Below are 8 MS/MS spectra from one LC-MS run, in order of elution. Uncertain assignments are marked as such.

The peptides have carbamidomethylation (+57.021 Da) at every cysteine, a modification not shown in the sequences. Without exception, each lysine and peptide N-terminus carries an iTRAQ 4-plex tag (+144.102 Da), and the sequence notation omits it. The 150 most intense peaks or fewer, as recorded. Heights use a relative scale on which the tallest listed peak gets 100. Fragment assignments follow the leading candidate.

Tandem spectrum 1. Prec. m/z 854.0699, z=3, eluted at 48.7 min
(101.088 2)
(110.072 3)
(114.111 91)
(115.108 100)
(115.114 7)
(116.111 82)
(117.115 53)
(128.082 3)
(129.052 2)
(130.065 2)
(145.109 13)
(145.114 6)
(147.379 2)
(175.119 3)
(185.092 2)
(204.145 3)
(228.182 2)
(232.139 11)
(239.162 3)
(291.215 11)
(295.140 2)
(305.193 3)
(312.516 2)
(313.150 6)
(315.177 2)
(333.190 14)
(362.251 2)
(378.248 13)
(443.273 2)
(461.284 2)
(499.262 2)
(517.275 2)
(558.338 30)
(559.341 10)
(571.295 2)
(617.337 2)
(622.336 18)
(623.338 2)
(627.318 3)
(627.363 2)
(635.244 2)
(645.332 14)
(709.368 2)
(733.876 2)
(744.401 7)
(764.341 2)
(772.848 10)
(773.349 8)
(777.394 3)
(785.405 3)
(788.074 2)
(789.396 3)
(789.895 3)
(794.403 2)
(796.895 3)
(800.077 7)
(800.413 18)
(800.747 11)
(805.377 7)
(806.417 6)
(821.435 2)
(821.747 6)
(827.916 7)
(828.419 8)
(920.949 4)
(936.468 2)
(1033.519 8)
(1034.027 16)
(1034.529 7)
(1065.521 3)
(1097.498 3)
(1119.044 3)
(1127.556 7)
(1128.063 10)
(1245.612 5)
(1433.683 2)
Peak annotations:
y1	291.22
y2	378.25
y4	622.34
y5	709.37
b1	232.14
b2	333.19
b4	517.28
b5	645.33
b6	744.40
y3-CH4SO	461.28
y4-CH4SO	558.34
y17-H3PO4++	1065.52
b2-H2O	315.18
b4-H2O	499.26
b5-H2O	627.32
b15-H3PO4++	920.95
a1	204.15
a2	305.19
a5	617.34
internal PSQ-H2O	295.14
internal PSQ	313.15
immonium H	110.07
intact tag	145.11
tag reporter	114.11
tag reporter	115.11
tag reporter	115.11
tag reporter	116.11
tag reporter	117.12
y4-CH4SO isotope	559.34
y4 isotope	623.34
Possible peptides: {"STPSQVT(ph)SEEKDGHSPM(ox)SK": 0.35, "STPSQVTSEEKDGHS(ph)PM(ox)SK": 0.35, "STPSQVTS(ph)EEKDGHSPM(ox)SK": 0.25}
Too few site-determining ions to place the modification firmly.
Source protein: Microtubule-associated protein 1A (Map1a, Q9QYR6)
Position in protein: 2623-2641
Organism: Mus musculus

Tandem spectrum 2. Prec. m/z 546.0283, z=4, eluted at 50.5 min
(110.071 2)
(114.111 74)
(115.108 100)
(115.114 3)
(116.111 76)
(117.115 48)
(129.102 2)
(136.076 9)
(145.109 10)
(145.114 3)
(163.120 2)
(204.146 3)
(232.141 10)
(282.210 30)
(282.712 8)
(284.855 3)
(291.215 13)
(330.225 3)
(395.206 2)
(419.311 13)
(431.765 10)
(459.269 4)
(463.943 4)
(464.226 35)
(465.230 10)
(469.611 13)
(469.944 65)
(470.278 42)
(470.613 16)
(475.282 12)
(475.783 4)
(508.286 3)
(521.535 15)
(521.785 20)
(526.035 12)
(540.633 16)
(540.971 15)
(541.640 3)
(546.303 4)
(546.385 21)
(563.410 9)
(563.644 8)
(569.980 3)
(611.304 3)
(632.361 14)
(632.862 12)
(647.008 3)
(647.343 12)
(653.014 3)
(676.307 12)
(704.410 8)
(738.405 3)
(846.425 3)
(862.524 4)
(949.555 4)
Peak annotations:
y1	291.22
y2	563.41
y2++	282.21
y5	862.52
y5++	431.77
y6	949.56
y6++	475.28
y9++	704.41
y9+++	469.94
y10+++	508.29
y11+++	540.63
b1	232.14
b2	395.21
b3-H3PO4	464.23
b5-H3PO4	676.31
b9-H3PO4++	611.30
a1	204.15
precursor-H3PO4++++	521.54
internal GK	330.23
internal GKE	459.27
internal GKES	546.30
immonium Y	136.08
intact tag	145.11
tag reporter	114.11
tag reporter	115.11
tag reporter	115.11
tag reporter	116.11
tag reporter	117.12
y2++ isotope	282.71
b3-H3PO4 isotope	465.23
y9+++ isotope	470.28
y9+++ 2nd isotope	470.61
y6++ isotope	475.78
precursor-H3PO4++++ isotope	521.79
y11+++ isotope	540.97
Possible peptides: {"SYS(ph)PDGKESPSDKK": 0.99}
Mass error: -0.4 ppm

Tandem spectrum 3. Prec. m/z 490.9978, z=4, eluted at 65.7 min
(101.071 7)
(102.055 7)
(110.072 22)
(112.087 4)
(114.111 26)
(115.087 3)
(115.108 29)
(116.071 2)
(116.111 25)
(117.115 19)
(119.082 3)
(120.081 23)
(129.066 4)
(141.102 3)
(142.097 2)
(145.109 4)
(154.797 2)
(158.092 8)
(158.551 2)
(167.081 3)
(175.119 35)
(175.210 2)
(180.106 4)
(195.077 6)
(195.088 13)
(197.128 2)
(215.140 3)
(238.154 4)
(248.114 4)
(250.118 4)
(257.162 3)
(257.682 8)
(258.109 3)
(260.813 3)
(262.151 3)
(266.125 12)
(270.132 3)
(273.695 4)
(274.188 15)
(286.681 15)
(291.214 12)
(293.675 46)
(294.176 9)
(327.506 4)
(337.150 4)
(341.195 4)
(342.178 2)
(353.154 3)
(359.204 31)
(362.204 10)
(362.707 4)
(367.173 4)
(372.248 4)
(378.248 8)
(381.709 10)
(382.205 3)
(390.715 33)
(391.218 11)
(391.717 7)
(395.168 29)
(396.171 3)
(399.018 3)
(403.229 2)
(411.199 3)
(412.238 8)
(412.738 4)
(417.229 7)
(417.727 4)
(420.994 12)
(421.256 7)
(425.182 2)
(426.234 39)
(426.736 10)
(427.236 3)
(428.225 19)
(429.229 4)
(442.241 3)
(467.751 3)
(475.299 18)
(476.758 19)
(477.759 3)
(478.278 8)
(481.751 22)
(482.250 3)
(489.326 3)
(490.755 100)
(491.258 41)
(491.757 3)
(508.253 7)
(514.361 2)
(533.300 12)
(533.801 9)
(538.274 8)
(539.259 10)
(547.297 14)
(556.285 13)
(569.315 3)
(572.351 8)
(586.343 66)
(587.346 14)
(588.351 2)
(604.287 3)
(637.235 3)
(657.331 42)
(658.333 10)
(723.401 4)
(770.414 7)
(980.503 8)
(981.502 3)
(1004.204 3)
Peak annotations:
y1	175.12
y2	262.15
y3	359.20
y3++	180.11
b2	372.25
b4	586.34
b4++	293.68
b5	723.40
b5++	362.20
b6++	390.72
b6+++	260.81
b7++	426.23
b8	980.50
b8+++	327.51
b9++	547.30
y1-NH3	158.09
y3-H2O	341.20
y3-NH3	342.18
y4-H3PO4	428.23
y5-H3PO4	556.29
y5-NH3	637.24
y6-H3PO4	657.33
y7-H3PO4	770.41
b4-NH3	569.32
b6-H2O++	381.71
b6-NH3++	382.21
b7-H2O++	417.23
b8-H2O++	481.75
internal GA	129.07
internal HG	195.09
internal IT-H2O	197.13
internal IT	215.14
internal GAE	258.11
internal HGA	266.13
internal HGAE	395.17
immonium Q	101.07
immonium E	102.06
immonium H	110.07
immonium R-NH3	112.09
intact tag	145.11
tag reporter	114.11
tag reporter	115.11
tag reporter	116.11
tag reporter	117.12
b4++ isotope	294.18
b5++ isotope	362.71
b6++ isotope	391.22
b6++ 2nd isotope	391.72
internal HGAE isotope	396.17
b7-H2O++ isotope	417.73
b7++ isotope	426.74
b7++ 2nd isotope	427.24
y4-H3PO4 isotope	429.23
b8-H2O++ isotope	482.25
b4 isotope	587.35
b4 2nd isotope	588.35
y6-H3PO4 isotope	658.33
b8 isotope	981.50
Possible peptides: {"ARVDHGAEIITQS(ph)PSR": 0.99}
Mass error: -1.4 ppm
Source protein: Microtubule-associated protein 2 (Map2, P20357)
Position in protein: 1771-1786
Organism: Mus musculus

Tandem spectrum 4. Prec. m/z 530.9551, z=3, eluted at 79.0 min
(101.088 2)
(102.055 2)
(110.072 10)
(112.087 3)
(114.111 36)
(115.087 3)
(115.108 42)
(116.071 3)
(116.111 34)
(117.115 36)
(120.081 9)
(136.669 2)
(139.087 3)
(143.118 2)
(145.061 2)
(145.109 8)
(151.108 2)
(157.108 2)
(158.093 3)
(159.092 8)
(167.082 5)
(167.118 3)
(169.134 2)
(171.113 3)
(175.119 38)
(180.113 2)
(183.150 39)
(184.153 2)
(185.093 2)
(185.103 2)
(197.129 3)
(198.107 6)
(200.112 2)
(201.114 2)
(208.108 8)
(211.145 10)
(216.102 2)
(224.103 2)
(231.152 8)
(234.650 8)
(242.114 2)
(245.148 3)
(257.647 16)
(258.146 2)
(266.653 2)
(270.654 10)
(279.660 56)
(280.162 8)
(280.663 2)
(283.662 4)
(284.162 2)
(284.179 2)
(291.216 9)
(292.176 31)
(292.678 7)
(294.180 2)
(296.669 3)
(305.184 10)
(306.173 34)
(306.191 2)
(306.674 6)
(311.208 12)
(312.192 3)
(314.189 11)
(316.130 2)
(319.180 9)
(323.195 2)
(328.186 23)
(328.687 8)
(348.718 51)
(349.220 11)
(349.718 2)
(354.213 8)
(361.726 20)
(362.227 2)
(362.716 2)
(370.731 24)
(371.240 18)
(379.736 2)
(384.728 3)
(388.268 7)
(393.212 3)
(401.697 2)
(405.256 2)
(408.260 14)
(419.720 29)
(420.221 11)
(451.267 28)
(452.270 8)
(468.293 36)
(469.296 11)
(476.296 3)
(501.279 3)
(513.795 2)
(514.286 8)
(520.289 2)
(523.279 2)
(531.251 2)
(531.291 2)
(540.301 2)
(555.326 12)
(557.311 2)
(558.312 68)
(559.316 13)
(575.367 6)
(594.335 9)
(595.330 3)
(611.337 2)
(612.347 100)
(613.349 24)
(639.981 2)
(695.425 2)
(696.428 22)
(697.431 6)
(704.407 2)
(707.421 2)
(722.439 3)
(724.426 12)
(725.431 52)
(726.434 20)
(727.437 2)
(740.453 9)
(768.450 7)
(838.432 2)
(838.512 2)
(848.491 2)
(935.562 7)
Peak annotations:
y1	175.12
y3	371.24
y4	468.29
y4++	234.65
y5	555.33
y6	612.35
y7	725.43
y8	838.51
y9	935.56
b1++	151.11
b3++	245.15
y1-H2O	157.11
y1-NH3	158.09
y3-NH3	354.21
y4-NH3	451.27
y6-H2O	594.34
y7-H2O	707.42
b4-H3PO4	558.31
b4-H3PO4++	279.66
b5-H3PO4++	328.19
b6-H3PO4	768.45
b6-H3PO4++	384.73
internal IG-CO	143.12
internal GS	145.06
internal SP-H2O	167.08
internal PV-CO	169.13
internal IG	171.11
internal PI-CO	183.15
internal SP	185.09
internal PV	197.13
internal PI	211.15
internal GSP-H2O	224.10
internal GSP	242.11
internal IGS	258.15
internal PPV	294.18
immonium R-NH3	112.09
intact tag	145.11
tag reporter	114.11
tag reporter	115.11
tag reporter	116.11
tag reporter	117.12
internal PI-CO isotope	184.15
b4-H3PO4++ isotope	280.16
b4-H3PO4++ 2nd isotope	280.66
b5-H3PO4++ isotope	328.69
y4-NH3 isotope	452.27
y4 isotope	469.30
b4-H3PO4 isotope	559.32
y6 isotope	613.35
y7 isotope	726.43
y7 2nd isotope	727.44
Possible peptides: {"RSTS(ph)PIIGSPPVR": 0.95}
Mass error: +1.4 ppm
Source protein: Protein PAT1 homolog 1 (Patl1, Q3TC46)
Position in protein: 176-188
Organism: Mus musculus

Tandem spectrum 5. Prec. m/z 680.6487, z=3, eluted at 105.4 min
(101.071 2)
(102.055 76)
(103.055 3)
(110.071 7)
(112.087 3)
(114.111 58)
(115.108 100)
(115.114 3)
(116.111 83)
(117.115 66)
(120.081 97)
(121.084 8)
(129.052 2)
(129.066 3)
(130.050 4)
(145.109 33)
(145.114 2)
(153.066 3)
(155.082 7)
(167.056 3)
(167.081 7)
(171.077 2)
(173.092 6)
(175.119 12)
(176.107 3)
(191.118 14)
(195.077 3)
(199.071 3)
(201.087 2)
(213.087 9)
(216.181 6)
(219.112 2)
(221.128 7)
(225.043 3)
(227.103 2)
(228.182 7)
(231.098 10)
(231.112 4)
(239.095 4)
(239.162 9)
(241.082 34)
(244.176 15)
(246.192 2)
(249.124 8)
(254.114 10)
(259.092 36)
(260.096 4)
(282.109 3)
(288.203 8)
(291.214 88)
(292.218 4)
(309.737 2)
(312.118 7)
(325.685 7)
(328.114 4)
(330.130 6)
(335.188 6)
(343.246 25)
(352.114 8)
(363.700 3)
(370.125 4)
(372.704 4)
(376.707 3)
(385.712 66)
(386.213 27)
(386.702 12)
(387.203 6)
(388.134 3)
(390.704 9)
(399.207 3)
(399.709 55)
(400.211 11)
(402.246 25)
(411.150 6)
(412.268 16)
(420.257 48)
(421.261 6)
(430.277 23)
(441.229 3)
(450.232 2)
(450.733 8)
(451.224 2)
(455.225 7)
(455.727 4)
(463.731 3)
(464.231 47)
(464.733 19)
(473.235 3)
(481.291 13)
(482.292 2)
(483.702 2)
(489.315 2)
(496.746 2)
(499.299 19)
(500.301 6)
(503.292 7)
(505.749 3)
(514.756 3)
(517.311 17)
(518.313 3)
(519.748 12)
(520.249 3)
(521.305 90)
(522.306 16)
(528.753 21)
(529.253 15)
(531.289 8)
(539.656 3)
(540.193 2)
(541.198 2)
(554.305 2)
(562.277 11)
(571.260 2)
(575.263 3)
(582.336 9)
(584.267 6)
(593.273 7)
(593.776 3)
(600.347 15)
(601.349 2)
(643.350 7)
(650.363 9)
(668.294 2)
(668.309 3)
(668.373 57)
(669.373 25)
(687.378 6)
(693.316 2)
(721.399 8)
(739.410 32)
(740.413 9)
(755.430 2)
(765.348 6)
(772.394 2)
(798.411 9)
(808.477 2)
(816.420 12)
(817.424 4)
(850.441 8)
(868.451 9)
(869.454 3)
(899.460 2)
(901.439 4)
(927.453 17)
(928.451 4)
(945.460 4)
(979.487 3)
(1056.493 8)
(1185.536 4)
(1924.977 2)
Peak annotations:
y1	291.21
y2	420.26
y3	521.31
y4	668.37
y5	739.41
y6	868.45
b1	244.18
b2	343.25
b3	430.28
b4	517.31
y2-H2O	402.25
y3-H2O	503.29
y4-H2O	650.36
y4-H2O++	325.69
y5-H2O	721.40
y6-H2O	850.44
y7-H2O	979.49
b3-H2O	412.27
b4-H2O	499.30
b5-H2O	600.35
b6-H3PO4	687.38
b7-H3PO4	816.42
b8-H3PO4	945.46
a1	216.18
a4	489.32
internal EA-CO	173.09
internal AF-CO	191.12
internal EA	201.09
internal TE-H2O	213.09
internal AF	219.11
internal FT-CO	221.13
internal TE	231.10
internal FT-H2O	231.11
internal EE-H2O	241.08
internal FT	249.12
internal EE	259.09
internal EEA-H2O	312.12
internal EEA	330.13
internal EEE-H2O	370.13
internal EEE	388.13
immonium E	102.06
immonium F	120.08
intact tag	145.11
tag reporter	114.11
tag reporter	115.11
tag reporter	115.11
tag reporter	116.11
tag reporter	117.12
immonium F isotope	121.08
internal EE isotope	260.10
y1 isotope	292.22
y2 isotope	421.26
b4-H2O isotope	500.30
b4 isotope	518.31
y3 isotope	522.31
b5-H2O isotope	601.35
y4 isotope	669.37
y5 isotope	740.41
b7-H3PO4 isotope	817.42
y6 isotope	869.45
Possible peptides: {"VVSSTS(ph)EEEEAFTEK": 0.50, "VVSST(ph)SEEEEAFTEK": 0.45}
Too few site-determining ions to place the modification firmly.
Source protein: Oxidation resistance protein 1 (Oxr1, Q4KMM3)
Position in protein: 199-213
Organism: Mus musculus

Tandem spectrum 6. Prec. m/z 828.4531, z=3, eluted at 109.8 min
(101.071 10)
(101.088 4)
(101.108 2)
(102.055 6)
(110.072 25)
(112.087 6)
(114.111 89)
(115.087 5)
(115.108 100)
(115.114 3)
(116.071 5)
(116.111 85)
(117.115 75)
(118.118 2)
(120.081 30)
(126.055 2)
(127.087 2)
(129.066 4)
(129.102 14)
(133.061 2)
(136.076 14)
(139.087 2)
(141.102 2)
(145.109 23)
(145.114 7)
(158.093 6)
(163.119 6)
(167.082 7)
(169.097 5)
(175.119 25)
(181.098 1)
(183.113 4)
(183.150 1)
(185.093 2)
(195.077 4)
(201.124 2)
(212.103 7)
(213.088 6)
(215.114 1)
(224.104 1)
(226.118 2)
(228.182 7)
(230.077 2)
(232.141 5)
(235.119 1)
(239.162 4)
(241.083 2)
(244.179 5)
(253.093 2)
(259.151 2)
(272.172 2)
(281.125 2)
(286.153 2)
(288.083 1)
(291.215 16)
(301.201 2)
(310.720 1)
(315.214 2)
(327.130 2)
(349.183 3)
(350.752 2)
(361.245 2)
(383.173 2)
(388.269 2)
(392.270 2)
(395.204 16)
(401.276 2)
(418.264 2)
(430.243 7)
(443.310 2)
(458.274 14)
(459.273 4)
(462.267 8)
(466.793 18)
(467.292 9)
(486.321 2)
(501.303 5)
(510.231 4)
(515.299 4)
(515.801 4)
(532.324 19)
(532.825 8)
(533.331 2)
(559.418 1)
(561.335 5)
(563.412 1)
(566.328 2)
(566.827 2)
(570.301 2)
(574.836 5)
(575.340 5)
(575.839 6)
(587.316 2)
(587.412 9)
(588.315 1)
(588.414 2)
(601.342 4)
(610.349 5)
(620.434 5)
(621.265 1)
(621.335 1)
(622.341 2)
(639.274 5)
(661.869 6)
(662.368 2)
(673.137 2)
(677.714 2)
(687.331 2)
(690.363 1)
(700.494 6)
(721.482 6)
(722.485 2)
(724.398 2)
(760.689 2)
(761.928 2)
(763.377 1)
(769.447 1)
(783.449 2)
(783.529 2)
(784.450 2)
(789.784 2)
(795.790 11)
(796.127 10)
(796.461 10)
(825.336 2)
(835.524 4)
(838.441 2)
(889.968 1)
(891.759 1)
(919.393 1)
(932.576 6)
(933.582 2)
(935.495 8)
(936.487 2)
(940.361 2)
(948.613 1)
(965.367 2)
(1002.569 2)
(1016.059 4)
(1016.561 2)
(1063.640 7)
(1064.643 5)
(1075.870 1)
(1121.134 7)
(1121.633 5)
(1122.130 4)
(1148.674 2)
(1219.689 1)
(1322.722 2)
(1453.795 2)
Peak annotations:
y1	291.22
y2	563.41
y3	620.43
y3++	310.72
y4	721.48
y4++	361.25
y5	835.52
y5++	418.26
y6	932.58
y6++	466.79
b2	315.21
b3	587.41
b4	700.49
b4++	350.75
b5++	401.28
b6	948.61
b7	1063.64
b7++	532.32
b8++	575.84
y6-NH3++	458.27
y7-H3PO4++	501.30
y8-H3PO4	1148.67
y8-H3PO4++	574.84
y10-H3PO4	1322.72
y10-H3PO4++	661.87
b5-H2O	783.53
b5-H2O++	392.27
b9-H2O	1219.69
b9-H2O++	610.35
b11-H3PO4	1453.80
a3	559.42
precursor-H3PO4+++	795.79
immonium F	120.08
intact tag	145.11
tag reporter	114.11
tag reporter	115.11
tag reporter	115.11
tag reporter	116.11
tag reporter	117.12
tag reporter isotope	118.12
y6++ isotope	467.29
b7++ isotope	532.83
b7++ 2nd isotope	533.33
y8-H3PO4++ isotope	575.34
b3 isotope	588.41
y10-H3PO4++ isotope	662.37
y4 isotope	722.49
precursor-H3PO4+++ isotope	796.13
precursor-H3PO4+++ 2nd isotope	796.46
y6 isotope	933.58
b7 isotope	1064.64
Possible peptides: {"GLKLTFDSSFS(ph)PNTGKK": 0.95}
Mass error: +2.2 ppm
Source protein: Non-selective voltage-gated ion channel VDAC1 (Vdac1, Q60932)
Position in protein: 107-123
Organism: Mus musculus

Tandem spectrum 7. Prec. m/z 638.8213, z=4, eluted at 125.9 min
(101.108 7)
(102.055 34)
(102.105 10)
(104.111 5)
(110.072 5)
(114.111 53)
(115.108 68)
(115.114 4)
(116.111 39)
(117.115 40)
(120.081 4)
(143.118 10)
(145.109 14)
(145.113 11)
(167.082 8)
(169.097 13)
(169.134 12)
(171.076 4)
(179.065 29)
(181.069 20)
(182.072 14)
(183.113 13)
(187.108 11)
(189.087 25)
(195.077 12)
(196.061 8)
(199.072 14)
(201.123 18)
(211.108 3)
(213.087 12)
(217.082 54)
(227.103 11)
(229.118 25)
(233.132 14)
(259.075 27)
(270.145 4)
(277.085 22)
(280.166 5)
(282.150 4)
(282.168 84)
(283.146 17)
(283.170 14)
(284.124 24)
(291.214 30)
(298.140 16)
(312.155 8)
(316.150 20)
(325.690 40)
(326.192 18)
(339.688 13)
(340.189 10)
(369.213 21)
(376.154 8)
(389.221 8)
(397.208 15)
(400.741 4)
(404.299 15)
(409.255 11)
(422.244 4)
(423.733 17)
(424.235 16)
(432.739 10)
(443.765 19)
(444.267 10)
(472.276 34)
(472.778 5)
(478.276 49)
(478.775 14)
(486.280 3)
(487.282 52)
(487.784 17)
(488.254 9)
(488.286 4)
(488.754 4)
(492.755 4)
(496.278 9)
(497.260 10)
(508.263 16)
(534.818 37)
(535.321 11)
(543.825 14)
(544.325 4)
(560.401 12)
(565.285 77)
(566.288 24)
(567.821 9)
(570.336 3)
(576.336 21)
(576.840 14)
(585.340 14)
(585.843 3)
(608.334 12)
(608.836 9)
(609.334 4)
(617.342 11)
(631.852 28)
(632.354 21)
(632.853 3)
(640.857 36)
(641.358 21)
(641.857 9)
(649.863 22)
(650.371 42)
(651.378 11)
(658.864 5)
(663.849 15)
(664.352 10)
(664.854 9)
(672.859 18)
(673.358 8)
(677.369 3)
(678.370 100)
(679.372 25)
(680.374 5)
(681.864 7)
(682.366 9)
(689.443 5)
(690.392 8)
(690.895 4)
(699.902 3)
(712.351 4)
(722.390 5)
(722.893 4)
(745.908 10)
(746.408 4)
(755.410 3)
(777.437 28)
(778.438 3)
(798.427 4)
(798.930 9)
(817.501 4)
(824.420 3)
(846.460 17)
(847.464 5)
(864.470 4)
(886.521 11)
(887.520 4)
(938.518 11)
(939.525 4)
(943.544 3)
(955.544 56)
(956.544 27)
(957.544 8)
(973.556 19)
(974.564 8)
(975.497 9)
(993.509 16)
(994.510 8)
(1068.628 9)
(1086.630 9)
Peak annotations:
y1	291.21
y2	404.30
y3	560.40
y4	689.44
y5	817.50
y5++	409.26
y6++	492.76
b1	282.17
b3	508.26
b4	565.29
b4++	283.15
b5	678.37
b5++	339.69
b6	777.44
b6++	389.22
b7	864.47
b7++	432.74
b8	993.51
b8++	497.26
y5-NH3++	400.74
y6-H3PO4	886.52
y6-H3PO4++	443.77
y7-H3PO4	973.56
y7-H3PO4++	487.28
y8-H3PO4	1086.63
y8-H3PO4++	543.83
y9-H3PO4++	617.34
y10-H3PO4++	681.86
b7-H2O	846.46
b7-H2O++	423.73
b8-H2O	975.50
b8-H2O++	488.25
a5	650.37
internal PEG	284.12
internal VSE-H2O	298.14
internal VSE	316.15
internal VEM(ox)	376.15
internal PEGI	397.21
internal PEGIV	496.28
immonium E	102.06
immonium H	110.07
intact tag	145.11
tag reporter	114.11
tag reporter	115.11
tag reporter	115.11
tag reporter	116.11
tag reporter	117.12
b1 isotope	283.17
b5++ isotope	340.19
b7-H2O++ isotope	424.24
y6-H3PO4++ isotope	444.27
y7-H3PO4++ isotope	487.78
y7-H3PO4++ 2nd isotope	488.29
b8-H2O++ isotope	488.75
y8-H3PO4++ isotope	544.33
b4 isotope	566.29
a5 isotope	651.38
b5 isotope	679.37
b5 2nd isotope	680.37
y10-H3PO4++ isotope	682.37
b6 isotope	778.44
b7-H2O isotope	847.46
y6-H3PO4 isotope	887.52
y7-H3PO4 isotope	974.56
b8 isotope	994.51
Possible peptides: {"HPEGIVSEVEM(ox)LSS(ph)QERIK": 0.99}
Mass error: -1.4 ppm
Source protein: A-kinase anchor protein 12 (Akap12, Q9WTQ5)
Position in protein: 476-494
Organism: Mus musculus

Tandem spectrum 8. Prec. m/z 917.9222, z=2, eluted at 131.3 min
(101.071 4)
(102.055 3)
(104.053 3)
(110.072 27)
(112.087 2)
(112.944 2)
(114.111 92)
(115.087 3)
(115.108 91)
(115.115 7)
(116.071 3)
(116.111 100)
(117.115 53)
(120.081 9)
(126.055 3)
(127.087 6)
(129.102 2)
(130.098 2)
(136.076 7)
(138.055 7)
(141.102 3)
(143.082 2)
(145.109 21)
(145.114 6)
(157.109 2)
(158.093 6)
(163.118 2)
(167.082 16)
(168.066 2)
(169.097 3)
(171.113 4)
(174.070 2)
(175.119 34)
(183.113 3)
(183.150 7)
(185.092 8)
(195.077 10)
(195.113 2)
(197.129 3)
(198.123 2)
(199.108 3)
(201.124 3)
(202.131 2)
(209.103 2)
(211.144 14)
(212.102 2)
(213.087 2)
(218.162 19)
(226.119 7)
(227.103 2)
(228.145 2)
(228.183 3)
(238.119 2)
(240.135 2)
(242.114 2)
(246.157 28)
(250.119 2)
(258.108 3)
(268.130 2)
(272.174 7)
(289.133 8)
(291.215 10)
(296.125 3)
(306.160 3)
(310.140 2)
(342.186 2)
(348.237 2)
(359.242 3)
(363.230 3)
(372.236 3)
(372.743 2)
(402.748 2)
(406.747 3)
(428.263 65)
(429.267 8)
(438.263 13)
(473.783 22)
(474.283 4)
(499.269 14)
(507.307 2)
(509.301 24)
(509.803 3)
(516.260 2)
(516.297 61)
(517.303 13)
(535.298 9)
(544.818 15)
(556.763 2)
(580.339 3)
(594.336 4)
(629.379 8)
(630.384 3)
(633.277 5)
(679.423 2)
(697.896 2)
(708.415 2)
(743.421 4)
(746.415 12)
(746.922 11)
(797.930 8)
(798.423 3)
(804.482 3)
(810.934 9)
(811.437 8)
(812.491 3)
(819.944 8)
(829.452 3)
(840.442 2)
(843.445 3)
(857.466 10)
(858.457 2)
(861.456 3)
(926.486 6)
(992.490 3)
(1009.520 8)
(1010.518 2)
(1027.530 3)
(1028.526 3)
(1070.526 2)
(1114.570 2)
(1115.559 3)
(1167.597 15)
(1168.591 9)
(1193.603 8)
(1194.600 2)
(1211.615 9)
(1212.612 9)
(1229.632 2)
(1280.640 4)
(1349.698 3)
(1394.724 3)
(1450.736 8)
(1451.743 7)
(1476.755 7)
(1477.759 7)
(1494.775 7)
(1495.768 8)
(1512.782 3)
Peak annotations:
y1	175.12
y2	306.16
y4	516.30
y5	629.38
y6	743.42
y7	857.47
b1	246.16
b2	359.24
y1-H2O	157.11
y1-NH3	158.09
y2-NH3	289.13
y4-NH3	499.27
y7-NH3	840.44
y8-H3PO4	926.49
y9-H3PO4	1027.53
y10-H3PO4	1114.57
y11-H3PO4	1211.62
b3-H3PO4	428.26
a1	218.16
internal PLM	342.19
immonium M	104.05
immonium R-NH3	112.09
intact tag	145.11
tag reporter	114.11
tag reporter	115.11
tag reporter	115.12
tag reporter	116.11
tag reporter	117.12
b3-H3PO4 isotope	429.27
y4 isotope	517.30
y5 isotope	630.38
y9-H3PO4 isotope	1028.53
y11-H3PO4 isotope	1212.61
Possible peptides: {"TIS(ph)PSTS(ph)NNIPLMR": 0.90}
Mass error: +4.3 ppm

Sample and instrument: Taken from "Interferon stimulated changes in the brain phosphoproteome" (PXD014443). The biological material was derived from Mus musculus. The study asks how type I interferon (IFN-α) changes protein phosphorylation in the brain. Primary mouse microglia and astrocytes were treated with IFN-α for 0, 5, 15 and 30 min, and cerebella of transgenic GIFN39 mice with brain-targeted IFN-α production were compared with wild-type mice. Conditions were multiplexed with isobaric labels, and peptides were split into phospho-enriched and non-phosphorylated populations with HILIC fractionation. enzyme=trypsin. The spectra were recorded on Q Exactive.